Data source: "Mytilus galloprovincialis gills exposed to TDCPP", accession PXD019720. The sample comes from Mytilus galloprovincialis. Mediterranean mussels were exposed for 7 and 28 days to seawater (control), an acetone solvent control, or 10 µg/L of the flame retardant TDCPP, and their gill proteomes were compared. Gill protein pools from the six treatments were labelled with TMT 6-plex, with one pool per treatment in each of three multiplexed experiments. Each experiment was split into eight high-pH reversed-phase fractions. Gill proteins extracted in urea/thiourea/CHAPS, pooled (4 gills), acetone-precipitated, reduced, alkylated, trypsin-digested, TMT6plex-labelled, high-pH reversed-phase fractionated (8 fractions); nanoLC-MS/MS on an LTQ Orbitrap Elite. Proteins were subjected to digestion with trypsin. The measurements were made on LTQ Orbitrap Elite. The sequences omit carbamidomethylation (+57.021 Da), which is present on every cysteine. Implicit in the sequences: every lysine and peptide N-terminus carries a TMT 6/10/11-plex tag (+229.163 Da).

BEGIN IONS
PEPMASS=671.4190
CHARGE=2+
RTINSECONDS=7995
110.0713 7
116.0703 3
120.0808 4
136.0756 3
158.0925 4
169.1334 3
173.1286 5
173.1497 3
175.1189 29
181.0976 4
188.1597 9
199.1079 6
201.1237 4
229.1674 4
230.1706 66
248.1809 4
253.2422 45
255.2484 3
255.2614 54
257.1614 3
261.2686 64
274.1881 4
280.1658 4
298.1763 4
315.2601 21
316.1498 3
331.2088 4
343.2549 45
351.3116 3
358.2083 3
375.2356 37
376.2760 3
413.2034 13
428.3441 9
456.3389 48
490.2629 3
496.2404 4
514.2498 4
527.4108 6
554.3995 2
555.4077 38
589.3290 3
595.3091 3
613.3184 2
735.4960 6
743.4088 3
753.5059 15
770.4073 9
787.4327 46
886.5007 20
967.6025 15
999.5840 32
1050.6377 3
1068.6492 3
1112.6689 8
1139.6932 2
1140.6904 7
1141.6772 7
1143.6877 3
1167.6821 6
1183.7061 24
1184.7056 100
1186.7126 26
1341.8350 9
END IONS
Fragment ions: 175.1189: y1 +R, 274.1881: y2 +V, 375.2356: y3 +T, 490.2629: y4 +D, 589.3290: y5 +V, 787.4327: y7 +PT, 886.5007: y8 +V, 999.5840: y9 +I, 343.2549: b1 +I, 456.3389: b2 +I, 555.4077: b3 +V, 753.5059: b5 +PT, 967.6025: b7 +VD, 1068.6492: b8 +T, 158.0925: y1-NH3, 257.1614: y2-NH3, 358.2083: y3-NH3, 770.4073: y7-NH3, 735.4960: b5-H2O, 1050.6377: b8-H2O, 315.2601: a1, 428.3441: a2, 527.4108: a3, 1341.8350: prec, 173.1286: int. TV-CO, 181.0976: int. PT-H2O, 199.1079: int. PT, 201.1237: int. TV, 280.1658: int. VPT-H2O, 298.1763: int. VPT, 316.1498: int. TVD, 413.2034: int. PTVD, 514.2498: int. PTVDT, 613.3184: int. PTVDTV, 230.1706: intact tag
Candidates:
- IIVPTVDTVR: 50%
- LIVPTVDTVR: 50%
Neutral mass: 1340.823 Da